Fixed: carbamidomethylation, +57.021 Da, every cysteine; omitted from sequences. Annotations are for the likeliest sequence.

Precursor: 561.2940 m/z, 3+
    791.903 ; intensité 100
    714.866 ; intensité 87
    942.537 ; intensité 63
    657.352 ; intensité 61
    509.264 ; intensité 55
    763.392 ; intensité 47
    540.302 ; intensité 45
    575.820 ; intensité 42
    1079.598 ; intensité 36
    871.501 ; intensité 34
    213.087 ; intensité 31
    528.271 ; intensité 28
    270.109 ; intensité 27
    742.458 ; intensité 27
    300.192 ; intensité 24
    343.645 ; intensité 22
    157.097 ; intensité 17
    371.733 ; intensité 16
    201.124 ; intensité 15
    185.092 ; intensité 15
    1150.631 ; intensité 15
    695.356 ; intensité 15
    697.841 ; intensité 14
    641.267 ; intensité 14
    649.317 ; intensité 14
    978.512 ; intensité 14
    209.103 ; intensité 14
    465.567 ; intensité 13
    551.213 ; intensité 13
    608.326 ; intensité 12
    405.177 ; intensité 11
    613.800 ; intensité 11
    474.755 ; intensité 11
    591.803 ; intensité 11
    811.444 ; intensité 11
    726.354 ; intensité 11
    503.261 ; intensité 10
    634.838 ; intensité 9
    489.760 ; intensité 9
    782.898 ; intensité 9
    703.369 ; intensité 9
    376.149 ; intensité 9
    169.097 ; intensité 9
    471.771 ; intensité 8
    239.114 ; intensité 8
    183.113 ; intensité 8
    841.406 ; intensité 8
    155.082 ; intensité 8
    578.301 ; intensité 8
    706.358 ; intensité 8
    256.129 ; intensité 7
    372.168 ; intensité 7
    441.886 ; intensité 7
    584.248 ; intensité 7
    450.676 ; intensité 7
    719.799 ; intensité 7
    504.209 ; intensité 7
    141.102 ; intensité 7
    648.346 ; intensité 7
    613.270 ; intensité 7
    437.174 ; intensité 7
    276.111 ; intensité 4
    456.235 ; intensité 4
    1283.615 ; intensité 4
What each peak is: 141.10 (internal PA-CO) | 155.08 (internal GP) | 157.10 (b2) | 169.10 (internal PA) | 185.09 (internal SP) | 209.10 (internal AH) | 213.09 (internal PD) | 256.13 (internal SPA) | 270.11 (internal GPD) | 300.19 (y3) | 371.73 (y7++) | 372.17 (internal YAH) | 376.15 (internal PDY) | 471.77 (y9++) | 509.26 (y14+++) | 528.27 (y15+++) | 540.30 (y10++) | 575.82 (y11++) | 584.25 (internal PDYAH) | 648.35 (y12-H2O++) | 657.35 (y12++) | 706.36 (y13-NH3++) | 714.87 (y13++) | 742.46 (y7) | 763.39 (y14++) | 782.90 (y15-H2O++) | 791.90 (y15++) | 871.50 (y8) | 942.54 (y9) | 1079.60 (y10) | 1150.63 (y11)
Top candidate: VGPDYAHAEARKSPAL [near certain, 99%]
Modified residues: none
Chemical formula: C74H116N22O23
Monoisotopic mass: 1680.8584 Da
Precursor error: +1.1 ppm
Bond coverage: 10 of 15
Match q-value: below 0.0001
Neutral mass: 1680.860 Da
Order not shown by the fragments: A10-S13, P14-L16

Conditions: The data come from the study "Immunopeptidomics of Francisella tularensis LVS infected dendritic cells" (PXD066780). The peptides were analyzed without enzymatic digestion. The experiment used Q Exactive as its mass spectrometer.